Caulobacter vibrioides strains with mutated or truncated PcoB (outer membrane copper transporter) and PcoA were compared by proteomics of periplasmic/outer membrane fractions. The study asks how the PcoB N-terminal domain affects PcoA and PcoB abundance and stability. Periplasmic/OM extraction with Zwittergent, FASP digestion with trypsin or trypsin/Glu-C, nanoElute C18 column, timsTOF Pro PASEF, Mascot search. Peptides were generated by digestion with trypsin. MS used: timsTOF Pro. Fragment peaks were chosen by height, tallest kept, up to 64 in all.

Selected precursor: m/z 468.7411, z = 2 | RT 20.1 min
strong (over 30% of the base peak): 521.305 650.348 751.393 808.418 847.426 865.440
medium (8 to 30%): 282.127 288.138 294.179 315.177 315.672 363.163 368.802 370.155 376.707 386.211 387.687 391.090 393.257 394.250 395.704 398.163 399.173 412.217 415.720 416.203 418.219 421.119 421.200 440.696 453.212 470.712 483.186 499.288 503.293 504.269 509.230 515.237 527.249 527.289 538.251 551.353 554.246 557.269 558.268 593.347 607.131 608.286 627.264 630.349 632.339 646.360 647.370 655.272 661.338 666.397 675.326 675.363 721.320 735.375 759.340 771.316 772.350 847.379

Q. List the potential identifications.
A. AGGTEQVFK (prob. 99%)

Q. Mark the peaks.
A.
y2 294.179
y7-H2O²⁺ 395.704
b5-H2O 398.163
y4-H2O 503.293
y4 521.305
y5-H2O 632.339
y5 650.348
y6 751.393
b8-H2O 772.350
y7 808.418
y8-H2O 847.426
y8 865.440

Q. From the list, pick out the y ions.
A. y2, y4, y5, y6, y7 and y8.